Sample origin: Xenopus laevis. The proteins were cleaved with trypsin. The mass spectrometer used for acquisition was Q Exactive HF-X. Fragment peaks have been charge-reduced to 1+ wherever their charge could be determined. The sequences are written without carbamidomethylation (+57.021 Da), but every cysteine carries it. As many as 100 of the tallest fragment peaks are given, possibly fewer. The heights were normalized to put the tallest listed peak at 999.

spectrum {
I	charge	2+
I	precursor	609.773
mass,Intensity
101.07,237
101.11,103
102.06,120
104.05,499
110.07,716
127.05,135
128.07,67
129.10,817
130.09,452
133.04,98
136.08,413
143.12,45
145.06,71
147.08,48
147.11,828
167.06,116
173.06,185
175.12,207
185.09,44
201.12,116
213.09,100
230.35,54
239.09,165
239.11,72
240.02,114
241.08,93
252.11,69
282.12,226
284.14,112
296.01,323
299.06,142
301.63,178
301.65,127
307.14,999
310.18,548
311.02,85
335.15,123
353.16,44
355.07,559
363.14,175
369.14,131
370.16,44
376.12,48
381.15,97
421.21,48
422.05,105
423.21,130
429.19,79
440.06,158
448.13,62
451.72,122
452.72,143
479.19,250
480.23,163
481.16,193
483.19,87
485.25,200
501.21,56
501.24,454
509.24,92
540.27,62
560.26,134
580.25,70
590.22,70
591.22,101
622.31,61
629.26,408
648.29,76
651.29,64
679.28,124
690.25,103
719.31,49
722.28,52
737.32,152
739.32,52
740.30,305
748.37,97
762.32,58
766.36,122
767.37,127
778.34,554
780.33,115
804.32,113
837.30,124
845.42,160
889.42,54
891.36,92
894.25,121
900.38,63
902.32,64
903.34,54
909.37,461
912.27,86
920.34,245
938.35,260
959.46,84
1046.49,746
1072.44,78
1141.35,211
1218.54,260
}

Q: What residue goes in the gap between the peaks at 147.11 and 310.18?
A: Measured gap 163.07 versus residue mass 163.06: a match to tyrosine (Y).

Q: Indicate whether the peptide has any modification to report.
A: No, none.

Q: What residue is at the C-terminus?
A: Lysine, written K.

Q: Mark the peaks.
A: {"y1": 147.11, "y2": 310.18, "y4": 540.27, "y6": 748.37, "y7": 845.42, "y7(2+)": 423.21, "y8(2+)": 451.72, "y9": 959.46, "y9(2+)": 480.23, "y10": 1046.49, "b2": 173.06, "b8": 679.28, "b9": 780.33, "b10": 909.37, "b11": 1072.44, "y1-H2O": 129.10, "y1-NH3": 130.09, "y3-H2O": 421.21, "b9-H2O": 762.32, "b10-H2O": 891.36, "a2": 145.06, "a8": 651.29, "prec": 1218.54, "immonium K": 101.11, "immonium E": 102.06, "immonium H": 110.07, "immonium Y": 136.08}

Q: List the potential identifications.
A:
1) GDSGGPHATEYK 99%

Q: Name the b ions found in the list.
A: b2, b8, b9, b10 and b11.